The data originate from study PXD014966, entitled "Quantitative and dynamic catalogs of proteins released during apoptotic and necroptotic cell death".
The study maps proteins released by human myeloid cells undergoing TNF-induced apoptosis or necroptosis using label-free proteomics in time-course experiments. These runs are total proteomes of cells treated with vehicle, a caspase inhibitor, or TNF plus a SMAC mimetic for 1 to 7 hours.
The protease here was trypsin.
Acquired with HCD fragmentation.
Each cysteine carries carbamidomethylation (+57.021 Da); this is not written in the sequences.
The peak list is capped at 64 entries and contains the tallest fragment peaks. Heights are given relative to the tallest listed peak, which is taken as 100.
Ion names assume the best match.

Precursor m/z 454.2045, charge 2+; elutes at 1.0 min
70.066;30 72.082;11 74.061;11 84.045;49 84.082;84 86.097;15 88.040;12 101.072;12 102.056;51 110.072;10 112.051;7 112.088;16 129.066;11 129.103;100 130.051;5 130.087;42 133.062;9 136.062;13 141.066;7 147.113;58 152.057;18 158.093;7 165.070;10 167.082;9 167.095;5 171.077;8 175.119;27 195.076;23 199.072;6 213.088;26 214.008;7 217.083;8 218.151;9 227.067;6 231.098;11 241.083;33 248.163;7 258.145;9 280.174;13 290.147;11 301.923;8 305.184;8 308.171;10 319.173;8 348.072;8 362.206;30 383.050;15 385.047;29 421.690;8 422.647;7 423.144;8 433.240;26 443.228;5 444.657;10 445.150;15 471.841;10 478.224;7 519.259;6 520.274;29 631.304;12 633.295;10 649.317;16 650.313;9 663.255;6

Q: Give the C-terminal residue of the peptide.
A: K = lysine.

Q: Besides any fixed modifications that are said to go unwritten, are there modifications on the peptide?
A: No, none to report.

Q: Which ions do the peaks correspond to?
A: 147.11 [y1]; 248.16 [y2]; 305.18 [y3]; 362.21 [y4]; 433.24 [y5]; 520.27 [y6]; 649.32 [y7]; 129.10 [y1-H2O]; 130.09 [y1-NH3]; 631.30 [y7-H2O]; 241.08 [b2-H2O]; 102.06 [a1]; 231.10 [a2]; 74.06 [imm. T]; 84.05 [imm. E-H2O]; 84.08 [imm. K-NH3]

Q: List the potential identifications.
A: EEESAGGTK (prob. 0.99)

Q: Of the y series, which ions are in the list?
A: y1, y2, y3, y4, y5, y6 and y7.

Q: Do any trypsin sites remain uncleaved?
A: No.